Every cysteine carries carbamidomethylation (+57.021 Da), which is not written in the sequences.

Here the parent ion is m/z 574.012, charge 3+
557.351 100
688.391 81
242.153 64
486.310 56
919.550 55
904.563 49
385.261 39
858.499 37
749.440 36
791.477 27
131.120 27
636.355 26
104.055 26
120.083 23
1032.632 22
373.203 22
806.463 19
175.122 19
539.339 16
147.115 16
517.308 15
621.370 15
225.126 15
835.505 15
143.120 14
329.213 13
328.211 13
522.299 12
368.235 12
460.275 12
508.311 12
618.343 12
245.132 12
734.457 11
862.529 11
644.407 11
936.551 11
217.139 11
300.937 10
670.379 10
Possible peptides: {"LNGHTILIGLMATPIR": "very high, 99%"}
Modified residues: none | Matched intensity: 58% | Bond coverage: 9 of 15 | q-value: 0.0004 | Protein match: Shikimate dehydrogenase (NADP(+)) (aroE, A0A7Z8G3W0) | Location: 5-20 | Precursor neutral mass: 1719.014 Da | Order taken from the database: L1-I6, P14-I15
Annotated peaks: {"imm M": 104.06, "y1": 175.12, "y3-17": 368.24, "y3": 385.26, "b9^2+": 460.28, "y4": 486.31, "b10-17^2+": 508.31, "y5-18": 539.34, "y5": 557.35, "b6-18": 618.34, "b6": 636.36, "y6-18": 670.38, "y6": 688.39, "b7": 749.44, "y8": 858.50, "b8": 862.53, "b9": 919.55, "b10": 1032.63}

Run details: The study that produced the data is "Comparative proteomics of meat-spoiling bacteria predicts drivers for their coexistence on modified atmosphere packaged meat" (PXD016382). Sample conditions: material: bacterial cells; medium: meat simulation medium; time: exponential growth phase. Protein cleavage by trypsin. Instrument: Q Exactive HF-X; fragmentation: HCD.